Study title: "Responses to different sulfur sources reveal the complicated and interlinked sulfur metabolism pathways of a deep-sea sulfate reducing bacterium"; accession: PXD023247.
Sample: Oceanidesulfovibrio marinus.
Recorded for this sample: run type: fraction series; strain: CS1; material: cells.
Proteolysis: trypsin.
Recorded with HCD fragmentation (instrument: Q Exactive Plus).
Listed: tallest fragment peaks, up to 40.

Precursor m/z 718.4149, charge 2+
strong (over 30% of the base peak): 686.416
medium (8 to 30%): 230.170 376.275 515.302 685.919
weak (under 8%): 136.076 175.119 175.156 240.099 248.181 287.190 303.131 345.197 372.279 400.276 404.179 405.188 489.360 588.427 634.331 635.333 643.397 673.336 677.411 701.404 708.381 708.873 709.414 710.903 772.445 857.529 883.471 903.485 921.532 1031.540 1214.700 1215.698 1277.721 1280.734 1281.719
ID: (tmt)-GIDGM(ox)EVLK(tmt) (0.99)
Mods: a TMT 6/10/11-plex tag on the N-terminus, oxidation on M5 and a TMT 6/10/11-plex tag on K9 | Chemical formula: C57[13C]8H112N12[15N]2O19S | Intensity explained: 70% | Backbone bonds with an ion: 6 of 8 | Precursor neutral mass: 1434.815 Da | Residues the ladder does not order: G4-E6
Peak identities:
m/z 376.28: y1 +K(tmt)
m/z 489.36: y2 +L
m/z 588.43: y3 +V
m/z 921.53: y6 +GM(ox)E
m/z 287.19: b1 +(tmt)-G
m/z 400.28: b2 +I
m/z 515.30: b3 +D
m/z 857.53: y6-CH4SO
m/z 883.47: b7-CH4SO
m/z 372.28: a2
m/z 686.42: parent-CH4SO^2
m/z 709.41: parent-H2O^2
m/z 230.17: tag ion